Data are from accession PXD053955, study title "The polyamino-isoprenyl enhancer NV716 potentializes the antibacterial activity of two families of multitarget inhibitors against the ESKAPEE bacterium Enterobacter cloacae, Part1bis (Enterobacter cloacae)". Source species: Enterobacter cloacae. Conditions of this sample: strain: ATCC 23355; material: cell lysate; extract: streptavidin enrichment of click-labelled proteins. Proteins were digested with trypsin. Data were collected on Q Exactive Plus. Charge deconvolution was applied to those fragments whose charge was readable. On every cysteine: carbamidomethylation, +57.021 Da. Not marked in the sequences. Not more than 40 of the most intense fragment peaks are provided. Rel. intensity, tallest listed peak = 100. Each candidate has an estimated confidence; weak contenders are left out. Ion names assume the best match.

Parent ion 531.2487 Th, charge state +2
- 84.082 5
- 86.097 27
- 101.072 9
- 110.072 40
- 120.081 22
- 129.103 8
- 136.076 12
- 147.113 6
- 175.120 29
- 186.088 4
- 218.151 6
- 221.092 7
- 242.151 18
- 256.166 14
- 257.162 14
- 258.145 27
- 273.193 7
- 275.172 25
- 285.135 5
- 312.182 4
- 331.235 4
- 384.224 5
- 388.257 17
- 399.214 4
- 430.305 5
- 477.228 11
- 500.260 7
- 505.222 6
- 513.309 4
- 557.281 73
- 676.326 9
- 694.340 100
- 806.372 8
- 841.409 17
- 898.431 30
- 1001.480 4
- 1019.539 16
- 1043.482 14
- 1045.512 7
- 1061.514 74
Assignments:
* 694.340 = y(6)
* 557.281 = y(5)
* 110.072 = imm. H
* 898.431 = y(8)
* 175.120 = y(1)
* 120.081 = imm. F
* 841.409 = y(7)
* 136.076 = imm. Y
* 477.228 = a(4)
* 676.326 = y(6)-H2O
* 221.092 = b(2)
* 500.260 = y(4)
* 505.222 = b(4)
* 285.135 = int FH
* 312.182 = y(2)
* 399.214 = y(3)
Top candidate: YGFHGTSHR
Match probability: 99%
Close rivals: none
Mods: none
Chemical formula: C47H64N16O13
Mass error: -1.0 ppm
Intensity explained: 53%
Cleavages seen: 8 of 8
Protein match: Propionate kinase (tdcD, A0AB37VEV4)
Position in protein: 172-180
Taxon: Enterobacter cloacae
Order not fixed by the main ion series: none